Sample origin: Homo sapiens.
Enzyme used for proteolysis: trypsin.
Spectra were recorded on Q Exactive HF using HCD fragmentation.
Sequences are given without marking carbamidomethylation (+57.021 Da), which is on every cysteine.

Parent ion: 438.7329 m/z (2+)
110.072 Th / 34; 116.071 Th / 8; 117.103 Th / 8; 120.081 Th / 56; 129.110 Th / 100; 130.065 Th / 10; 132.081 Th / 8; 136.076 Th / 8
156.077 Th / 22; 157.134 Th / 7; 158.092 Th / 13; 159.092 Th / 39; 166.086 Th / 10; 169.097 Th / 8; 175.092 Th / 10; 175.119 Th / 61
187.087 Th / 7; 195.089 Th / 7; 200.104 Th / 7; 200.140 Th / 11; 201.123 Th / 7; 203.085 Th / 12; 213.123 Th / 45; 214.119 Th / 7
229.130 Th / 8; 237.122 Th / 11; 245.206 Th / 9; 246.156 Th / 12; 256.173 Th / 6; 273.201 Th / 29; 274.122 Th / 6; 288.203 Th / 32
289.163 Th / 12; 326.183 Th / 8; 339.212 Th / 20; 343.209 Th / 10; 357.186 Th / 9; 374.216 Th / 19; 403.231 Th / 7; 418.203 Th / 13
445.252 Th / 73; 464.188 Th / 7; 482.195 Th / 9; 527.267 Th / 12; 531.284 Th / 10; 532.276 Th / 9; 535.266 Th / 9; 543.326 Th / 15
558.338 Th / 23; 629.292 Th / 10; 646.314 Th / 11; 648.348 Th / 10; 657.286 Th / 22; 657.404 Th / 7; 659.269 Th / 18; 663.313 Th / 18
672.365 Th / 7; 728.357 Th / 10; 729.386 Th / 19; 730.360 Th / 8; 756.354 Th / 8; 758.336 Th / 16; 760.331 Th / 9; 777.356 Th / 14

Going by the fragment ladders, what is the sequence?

Precursor: m/z 438.7329; charge: 2+; neutral mass: 875.451 Da.

y series, reading in from the C-terminus, initial value water plus a proton (19.018):
y1 175.119: +156.101 = R
y2 246.156: +71.037 = A
y3 343.209: +97.053 = P
y5 543.326: +200.117 = a gap that fits L/I + S, or T + V (order open)
y6 672.365: +129.039 = E
y7 729.386: +57.021 = G
Subtract the last y ion from the whole peptide (MH+): 147.07 = F

Putting the steps together: FGE[200.117]PAR. This is not a full sequence.

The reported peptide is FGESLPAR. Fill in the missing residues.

200.117 Da is SL, whose residues add up to 200.116.
Total: 875.450 Da calculated, 875.451 Da from the precursor.

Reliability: 0.99
Ion assignments:
120.081: imm. F
158.092: y1-NH3
175.119: y1
187.087: b2-H2O
229.130: y2-NH3
246.156: y2
326.183: y3-NH3
343.209: y3
543.326: y5
672.365: y6
729.386: y7